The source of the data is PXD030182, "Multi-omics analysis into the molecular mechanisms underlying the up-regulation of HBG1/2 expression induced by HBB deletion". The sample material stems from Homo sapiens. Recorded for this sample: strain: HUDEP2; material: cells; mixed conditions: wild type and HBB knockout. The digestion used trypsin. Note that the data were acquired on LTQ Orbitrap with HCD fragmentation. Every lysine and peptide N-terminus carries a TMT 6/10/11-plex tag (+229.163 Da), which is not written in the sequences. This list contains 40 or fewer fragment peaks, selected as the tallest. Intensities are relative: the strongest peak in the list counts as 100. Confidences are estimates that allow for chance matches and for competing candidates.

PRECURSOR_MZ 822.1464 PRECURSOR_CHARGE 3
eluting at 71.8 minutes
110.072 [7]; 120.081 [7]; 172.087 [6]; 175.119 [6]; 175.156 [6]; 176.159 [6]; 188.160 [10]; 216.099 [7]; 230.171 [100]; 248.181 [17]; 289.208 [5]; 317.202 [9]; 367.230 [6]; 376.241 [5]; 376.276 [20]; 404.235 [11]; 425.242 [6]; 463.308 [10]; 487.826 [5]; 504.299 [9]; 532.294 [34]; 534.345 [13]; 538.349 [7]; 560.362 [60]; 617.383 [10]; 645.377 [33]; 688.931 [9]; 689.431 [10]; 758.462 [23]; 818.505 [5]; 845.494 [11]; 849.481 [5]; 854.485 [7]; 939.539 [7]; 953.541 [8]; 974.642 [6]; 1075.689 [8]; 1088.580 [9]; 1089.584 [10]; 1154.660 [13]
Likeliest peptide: SSQLLSQDTSLTGKPSK [99%]
Elemental formula: C98[13C]12H189N24[15N]3O35 | Precursor error: +0.8 ppm | Backbone bonds with an ion: 12 of 16 | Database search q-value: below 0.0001 | Source protein: Protein NPAT (NPAT, Q14207) | Protein's organism: Homo sapiens | Neutral mass: 2463.417 Da | Residues whose order the peaks leave open: Q7-D8, T9-L11, G13-K14
What each peak is:
mz,ion
230.171,tag ion
560.362,y3
532.294,b3
645.377,b4
758.462,b5
376.276,y1
845.494,b6
404.235,b2
689.431,y9++ isotope
1089.584,b8 isotope
463.308,y2
617.383,a4
317.202,b1
688.931,y9++
504.299,a3
1088.580,b8
1075.689,y6
538.349,y6++
216.099,int(SQ)
974.642,y5
487.826,y5++
376.241,a2
289.208,a1